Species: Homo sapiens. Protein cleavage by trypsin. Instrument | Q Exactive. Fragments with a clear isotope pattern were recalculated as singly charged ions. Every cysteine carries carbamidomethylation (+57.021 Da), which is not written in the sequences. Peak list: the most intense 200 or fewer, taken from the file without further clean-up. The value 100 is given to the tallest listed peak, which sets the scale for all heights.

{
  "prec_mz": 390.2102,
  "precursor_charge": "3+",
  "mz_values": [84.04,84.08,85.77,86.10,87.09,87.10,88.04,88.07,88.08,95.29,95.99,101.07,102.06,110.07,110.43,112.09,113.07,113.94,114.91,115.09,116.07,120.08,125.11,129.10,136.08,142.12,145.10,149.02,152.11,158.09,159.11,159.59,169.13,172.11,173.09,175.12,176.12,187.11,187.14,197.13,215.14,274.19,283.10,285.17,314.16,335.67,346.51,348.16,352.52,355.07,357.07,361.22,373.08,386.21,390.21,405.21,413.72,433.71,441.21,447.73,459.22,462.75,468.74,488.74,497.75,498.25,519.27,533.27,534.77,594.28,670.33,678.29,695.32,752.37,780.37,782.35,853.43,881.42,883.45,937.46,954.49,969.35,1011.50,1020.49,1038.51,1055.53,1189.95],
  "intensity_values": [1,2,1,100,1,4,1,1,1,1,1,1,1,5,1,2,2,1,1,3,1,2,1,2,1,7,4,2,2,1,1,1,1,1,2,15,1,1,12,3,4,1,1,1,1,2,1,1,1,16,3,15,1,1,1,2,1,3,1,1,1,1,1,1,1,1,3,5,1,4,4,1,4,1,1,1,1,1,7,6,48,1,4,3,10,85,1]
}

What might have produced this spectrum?
ITAGRHGDSVR (99%)

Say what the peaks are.
L/I immonium at 86.10; L/I immonium 13C at 87.10; D immonium at 88.04; H immonium at 110.07; R-NH3 immonium at 112.09; TA-CO internal at 145.10; y1-NH3 at 158.09; SV-CO internal at 159.11; y3-H2O++ at 172.11; TA internal at 173.09; y1 at 175.12; y1 13C at 176.12; SV internal at 187.11; a2 at 187.14; b2-H2O at 197.13; b2 at 215.14; y2 at 274.19; AGR internal at 285.17; y6++ at 335.67; y10+++ at 352.52; y3 at 361.22; TAGR internal at 386.21; precursor+++ at 390.21; y7-NH3++ at 405.21; y7++ at 413.72; y8-NH3++ at 433.71; y4-NH3 at 459.22; y9-H2O++ at 468.74; y10-H2O++ at 519.27; y5 at 533.27; y6 at 670.33; y8 at 883.45; y9-NH3 at 937.46; y9 at 954.49; y10-NH3 at 1038.51; y10 at 1055.53